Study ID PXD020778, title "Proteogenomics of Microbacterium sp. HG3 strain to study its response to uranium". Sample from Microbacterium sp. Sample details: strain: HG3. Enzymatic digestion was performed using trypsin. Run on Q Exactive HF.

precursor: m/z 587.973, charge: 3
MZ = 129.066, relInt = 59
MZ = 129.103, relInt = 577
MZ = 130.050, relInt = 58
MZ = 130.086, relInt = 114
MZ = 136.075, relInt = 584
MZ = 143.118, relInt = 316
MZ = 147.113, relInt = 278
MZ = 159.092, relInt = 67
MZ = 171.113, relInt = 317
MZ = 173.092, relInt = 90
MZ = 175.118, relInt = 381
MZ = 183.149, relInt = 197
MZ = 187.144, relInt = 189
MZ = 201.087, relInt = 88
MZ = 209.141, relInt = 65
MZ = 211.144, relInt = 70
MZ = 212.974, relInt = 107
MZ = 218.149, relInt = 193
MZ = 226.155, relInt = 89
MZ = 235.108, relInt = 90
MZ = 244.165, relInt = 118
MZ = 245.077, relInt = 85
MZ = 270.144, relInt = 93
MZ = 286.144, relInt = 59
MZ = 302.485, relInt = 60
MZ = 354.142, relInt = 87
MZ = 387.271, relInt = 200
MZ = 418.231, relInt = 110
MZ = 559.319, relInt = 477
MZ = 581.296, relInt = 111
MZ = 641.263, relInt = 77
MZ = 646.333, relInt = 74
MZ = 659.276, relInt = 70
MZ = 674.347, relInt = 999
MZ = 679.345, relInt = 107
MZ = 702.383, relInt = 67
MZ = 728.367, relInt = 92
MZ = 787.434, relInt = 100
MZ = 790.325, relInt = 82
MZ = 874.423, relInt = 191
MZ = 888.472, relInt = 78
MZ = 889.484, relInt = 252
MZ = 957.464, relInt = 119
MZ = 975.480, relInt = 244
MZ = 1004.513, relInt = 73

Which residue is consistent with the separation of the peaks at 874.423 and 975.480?
For a gap of 101.057, the match is threonine (T), with residue mass 101.048.

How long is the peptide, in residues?
Length: 16 residues.

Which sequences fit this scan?
KPTVEFGDTIDGDLVR [high]

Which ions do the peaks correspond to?
674.347,y6
559.319,y5
175.118,y1
975.480,b9
387.271,y3
874.423,b8
957.464,b9-H2O
787.434,y7
226.155,b2
888.472,y8
702.383,b6
Apparently also in the isolation window: TDHFGTMEDFYAEAK (3+), giving y1 147.113, y2 218.149, b3 354.142, y4 418.231, y5 581.296, b6 659.276